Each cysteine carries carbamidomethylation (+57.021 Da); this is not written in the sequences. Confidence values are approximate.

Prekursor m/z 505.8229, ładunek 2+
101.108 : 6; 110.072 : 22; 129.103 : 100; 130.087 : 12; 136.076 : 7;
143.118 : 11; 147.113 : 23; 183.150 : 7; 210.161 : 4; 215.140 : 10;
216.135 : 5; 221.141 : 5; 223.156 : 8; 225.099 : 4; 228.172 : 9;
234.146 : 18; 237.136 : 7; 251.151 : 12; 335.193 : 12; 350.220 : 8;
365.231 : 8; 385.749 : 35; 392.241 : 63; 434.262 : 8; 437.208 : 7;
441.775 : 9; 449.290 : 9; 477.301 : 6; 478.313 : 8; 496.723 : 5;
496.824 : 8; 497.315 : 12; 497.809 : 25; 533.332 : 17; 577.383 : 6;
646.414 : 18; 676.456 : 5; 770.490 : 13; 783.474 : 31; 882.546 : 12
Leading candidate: KVHIVVTSK
Posterior probability: 99%
PTMs: none | Formula: C46H83N13O12 | Calculated mass: 1009.6284 Da | Source protein: Collagen alpha-1(XII) chain (COL12A1, Q99715) | Protein's organism: Homo sapiens | Precursor neutral mass: 1009.631 Da | Order not fixed by the main ion series: none
Matched peaks:
101.108: a1
110.072: imm H
129.103: y1-H2O
130.087: y1-NH3
147.113: y1
210.161: b2-H2O
216.135: y2-H2O
223.156: int(HI-CO)
228.172: b2
234.146: y2
237.136: int(VH)
251.151: int(HI)
335.193: y3
350.220: int(VHI)
365.231: b3
392.241: y7++
434.262: y4
441.775: y8++
449.290: int(VHIV)
478.313: b4
497.315: parent-NH3++
533.332: y5
577.383: b5
646.414: y6
676.456: b6
783.474: y7
882.546: y8

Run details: The sample material stems from Homo sapiens. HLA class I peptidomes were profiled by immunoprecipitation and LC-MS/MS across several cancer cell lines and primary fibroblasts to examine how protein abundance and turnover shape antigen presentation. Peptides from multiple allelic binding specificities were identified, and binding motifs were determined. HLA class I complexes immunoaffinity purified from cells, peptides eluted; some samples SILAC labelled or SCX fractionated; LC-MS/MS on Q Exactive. Sample conditions: material: cells; extract: HLA class I bound peptides (immunoprecipitation); method: Q Exactive. Fragmentation method: HCD.